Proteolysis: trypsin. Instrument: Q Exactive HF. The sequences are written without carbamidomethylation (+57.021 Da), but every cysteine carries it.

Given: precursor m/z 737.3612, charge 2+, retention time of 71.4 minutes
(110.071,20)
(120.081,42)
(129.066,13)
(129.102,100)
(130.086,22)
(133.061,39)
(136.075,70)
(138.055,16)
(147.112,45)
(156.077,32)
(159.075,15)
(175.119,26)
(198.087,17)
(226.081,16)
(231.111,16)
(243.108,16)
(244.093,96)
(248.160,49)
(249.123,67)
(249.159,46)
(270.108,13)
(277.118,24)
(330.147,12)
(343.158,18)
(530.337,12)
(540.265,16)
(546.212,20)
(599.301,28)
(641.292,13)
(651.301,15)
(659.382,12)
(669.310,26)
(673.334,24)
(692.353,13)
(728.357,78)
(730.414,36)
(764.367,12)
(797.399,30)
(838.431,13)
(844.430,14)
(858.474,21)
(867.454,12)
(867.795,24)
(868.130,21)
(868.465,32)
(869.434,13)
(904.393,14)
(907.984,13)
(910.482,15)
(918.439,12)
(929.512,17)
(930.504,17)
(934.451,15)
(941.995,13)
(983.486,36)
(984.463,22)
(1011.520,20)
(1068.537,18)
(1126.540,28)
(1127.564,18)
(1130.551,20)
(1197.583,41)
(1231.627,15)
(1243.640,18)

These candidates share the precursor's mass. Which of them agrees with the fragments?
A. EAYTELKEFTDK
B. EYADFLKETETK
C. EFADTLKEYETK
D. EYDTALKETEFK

Candidate C: EFADTLKEYETK.

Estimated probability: 99%
Peak labels:
| m/z | ion |
|---|---|
| 129.102 | y1-H2O |
| 728.357 | prec-H2O++ |
| 136.075 | imm. Y |
| 249.123 | a2 |
| 248.160 | y2 |
| 147.112 | y1 |
| 120.081 | imm. F |
| 1197.583 | y10 |
| 797.399 | y6 |
| 599.301 | y10++ |
| 669.310 | y5 |
| 277.118 | b2 |
| 130.086 | y1-NH3 |
| 1011.520 | y8 |
| 546.212 | b5-H2O |
| 540.265 | y4 |
| 651.301 | y5-H2O |
| 910.482 | y7 |
| 934.451 | b8 |
| 330.147 | b3-H2O |